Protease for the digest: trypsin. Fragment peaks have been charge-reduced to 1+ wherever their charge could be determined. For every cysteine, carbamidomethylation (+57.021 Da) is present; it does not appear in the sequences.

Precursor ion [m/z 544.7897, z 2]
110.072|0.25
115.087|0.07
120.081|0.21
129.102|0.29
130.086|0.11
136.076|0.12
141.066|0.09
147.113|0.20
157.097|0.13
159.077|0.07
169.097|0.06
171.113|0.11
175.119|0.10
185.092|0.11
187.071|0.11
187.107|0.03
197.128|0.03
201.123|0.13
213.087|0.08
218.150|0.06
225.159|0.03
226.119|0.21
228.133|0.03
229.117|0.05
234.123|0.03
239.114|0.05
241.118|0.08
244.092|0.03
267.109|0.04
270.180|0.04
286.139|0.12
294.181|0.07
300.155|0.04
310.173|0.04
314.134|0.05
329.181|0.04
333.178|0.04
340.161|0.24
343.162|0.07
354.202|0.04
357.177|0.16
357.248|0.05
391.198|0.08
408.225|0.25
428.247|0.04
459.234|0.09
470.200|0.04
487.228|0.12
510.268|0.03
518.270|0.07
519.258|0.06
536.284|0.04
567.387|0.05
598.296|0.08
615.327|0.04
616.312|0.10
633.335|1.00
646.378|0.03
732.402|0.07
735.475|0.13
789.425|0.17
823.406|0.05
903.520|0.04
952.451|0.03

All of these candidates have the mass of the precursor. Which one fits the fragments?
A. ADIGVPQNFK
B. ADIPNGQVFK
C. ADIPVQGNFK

(A)
Tally of matched b and y ions: 10 for A, 5 for B and 6 for C.

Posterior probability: 0.99
Annotation: 147.113 -> y1+, 294.181 -> y2+, 408.225 -> y3+, 536.284 -> y4+, 633.335 -> y5+, 732.402 -> y6+, 789.425 -> y7+, 187.071 -> b2+, 300.155 -> b3+, 357.177 -> b4+, 129.102 -> y1-H2O+, 130.086 -> y1-NH3+, 391.198 -> y3-NH3+, 518.270 -> y4-H2O+, 519.258 -> y4-NH3+, 616.312 -> y5-NH3+, 159.077 -> a2+, 329.181 -> a4+, 157.097 -> int(GV), 171.113 -> int(IG), 197.128 -> int(VP), 201.123 -> int(DI-CO), 226.119 -> int(PQ), 229.117 -> int(DI), 270.180 -> int(IGV), 286.139 -> int(DIG), 340.161 -> int(PQN), 487.228 -> int(PQNF), 120.081 -> immonium F